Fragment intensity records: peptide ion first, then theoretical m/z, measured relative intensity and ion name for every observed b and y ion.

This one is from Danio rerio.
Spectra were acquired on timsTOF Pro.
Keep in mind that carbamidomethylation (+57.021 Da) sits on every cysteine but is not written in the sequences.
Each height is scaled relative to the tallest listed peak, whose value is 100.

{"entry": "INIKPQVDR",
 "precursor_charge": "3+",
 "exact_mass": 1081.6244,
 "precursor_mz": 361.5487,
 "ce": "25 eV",
 "peaks": [[228.1343,6,"b2"],[290.1459,5,"y2"],[307.6665,8,"y5(2+)"],[371.7140,8,"y6(2+)"],[389.2143,17,"y3"],[428.2560,4,"y7(2+)"],[485.2774,10,"y8(2+)"],[517.2729,13,"y4"],[614.3256,100,"y5"],[742.4206,15,"y6"],[855.5047,8,"y7"]]}